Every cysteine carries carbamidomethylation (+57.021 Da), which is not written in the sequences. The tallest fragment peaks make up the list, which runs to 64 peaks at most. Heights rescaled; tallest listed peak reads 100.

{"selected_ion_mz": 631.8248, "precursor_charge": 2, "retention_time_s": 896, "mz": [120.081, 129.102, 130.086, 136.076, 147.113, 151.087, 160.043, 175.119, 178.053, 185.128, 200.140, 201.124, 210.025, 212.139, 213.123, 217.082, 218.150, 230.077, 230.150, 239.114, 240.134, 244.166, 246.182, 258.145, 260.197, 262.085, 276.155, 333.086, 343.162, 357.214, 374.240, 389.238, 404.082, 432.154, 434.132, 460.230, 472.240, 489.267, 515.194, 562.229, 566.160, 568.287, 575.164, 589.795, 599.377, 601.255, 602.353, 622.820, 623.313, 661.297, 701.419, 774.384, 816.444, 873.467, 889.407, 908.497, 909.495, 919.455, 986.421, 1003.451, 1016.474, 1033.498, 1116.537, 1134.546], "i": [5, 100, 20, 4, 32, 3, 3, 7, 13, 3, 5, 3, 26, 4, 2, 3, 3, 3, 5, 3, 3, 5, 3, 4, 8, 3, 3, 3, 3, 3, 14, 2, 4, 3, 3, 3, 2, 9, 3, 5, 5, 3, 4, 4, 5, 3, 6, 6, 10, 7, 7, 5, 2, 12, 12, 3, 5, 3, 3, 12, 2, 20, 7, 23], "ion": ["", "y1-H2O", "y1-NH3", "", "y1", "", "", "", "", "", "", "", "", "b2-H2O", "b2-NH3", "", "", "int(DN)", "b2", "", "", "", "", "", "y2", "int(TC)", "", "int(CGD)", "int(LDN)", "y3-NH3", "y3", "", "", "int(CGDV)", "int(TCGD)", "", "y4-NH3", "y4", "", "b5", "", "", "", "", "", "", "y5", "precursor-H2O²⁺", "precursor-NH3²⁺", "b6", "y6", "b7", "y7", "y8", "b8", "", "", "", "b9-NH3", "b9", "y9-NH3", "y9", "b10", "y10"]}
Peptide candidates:
1. KTCGDVLDNLK (99%)
Mods: only the fixed ones
Formula: C52H91N15O19S
Monoisotopic mass: 1261.6336 Da
Explained intensity: 71%
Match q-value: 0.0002
Species: Homo sapiens
Neutral mass: 1261.635 Da

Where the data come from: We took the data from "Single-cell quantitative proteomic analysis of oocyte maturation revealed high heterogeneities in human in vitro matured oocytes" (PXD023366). Sample from Homo sapiens. Experimental condition: material: oocyte (single cell); time: metaphase II; treatment: in vitro maturation. The protease here was trypsin. Recorded with HCD fragmentation (instrument: Q Exactive HF).